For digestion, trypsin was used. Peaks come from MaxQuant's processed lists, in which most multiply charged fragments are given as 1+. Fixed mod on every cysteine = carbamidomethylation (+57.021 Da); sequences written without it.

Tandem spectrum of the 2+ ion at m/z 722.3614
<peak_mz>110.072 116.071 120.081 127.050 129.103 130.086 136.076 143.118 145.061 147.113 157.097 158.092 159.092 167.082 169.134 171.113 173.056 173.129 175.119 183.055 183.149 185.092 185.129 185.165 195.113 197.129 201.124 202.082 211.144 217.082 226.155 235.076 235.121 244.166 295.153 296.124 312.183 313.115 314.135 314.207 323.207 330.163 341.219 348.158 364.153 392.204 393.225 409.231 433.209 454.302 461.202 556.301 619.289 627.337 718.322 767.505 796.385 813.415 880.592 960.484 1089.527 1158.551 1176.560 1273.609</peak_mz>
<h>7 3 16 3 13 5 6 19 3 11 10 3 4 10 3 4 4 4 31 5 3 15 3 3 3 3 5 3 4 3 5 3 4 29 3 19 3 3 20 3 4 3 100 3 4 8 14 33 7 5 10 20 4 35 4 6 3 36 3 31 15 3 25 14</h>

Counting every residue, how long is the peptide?
It has 12 residues.

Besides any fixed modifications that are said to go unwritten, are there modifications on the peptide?
No, there is none to report.

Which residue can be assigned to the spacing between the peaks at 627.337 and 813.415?
Peak-to-peak difference 186.078; matches tryptophan (W), residue mass 186.079.

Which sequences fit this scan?
#1 GLPSEFWAFPHR (confidence 99%)

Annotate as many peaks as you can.
imm H 110.072
imm F 120.081
a2 143.118
internal-PS-CO 157.097
y1-NH3 158.092
imm W 159.092
internal-PS-H2O 167.082
b2 171.113
y1 175.119
internal-LP-CO 183.149
internal-PS 185.092
internal-LP 211.144
internal-SE 217.082
internal-PH 235.121
y2-NH3 295.153
internal-PSE-H2O 296.124
internal-PSE 314.135
internal-SEF 364.153
y3-NH3 392.204
y3 409.231
internal-PSEF 461.202
y4 556.301
y5 627.337
internal-PSEFWA 718.322
y6-NH3 796.385
y6 813.415
y7 960.484
y8 1089.527
y9-H2O 1158.551
y9 1176.560
y10 1273.609